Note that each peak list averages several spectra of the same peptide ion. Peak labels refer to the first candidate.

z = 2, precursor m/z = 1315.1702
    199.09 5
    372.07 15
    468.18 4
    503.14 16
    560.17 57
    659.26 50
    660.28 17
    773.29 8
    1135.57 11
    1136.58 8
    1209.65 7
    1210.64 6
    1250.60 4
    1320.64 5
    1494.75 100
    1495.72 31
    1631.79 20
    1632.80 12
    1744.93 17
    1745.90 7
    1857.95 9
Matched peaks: {"372.07": "b3-H2O", "503.14": "b4", "560.17": "b5", "659.26": "b6", "660.28": "y5", "1135.57": "b10", "1136.58": "y9", "1250.60": "y10", "1494.75": "y12", "1495.72": "y12 isotope", "1631.79": "y13", "1632.80": "y13 isotope", "1744.93": "y14", "1745.90": "y14 isotope", "1857.95": "y15"}
Rank 1: [Acetyl]-MESLGVLLLHPFNAYLEQELDR - fairly confident, 90%
Molecular formula: C119H185N29O36S; Monoisotopic mass: 2628.3258 Da; Matched intensity: 92%

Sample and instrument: Material from Zea mays was analysed. Fragment ions were generated by HCD. Fragment masses are of low resolution, good to about 0.5 m/z.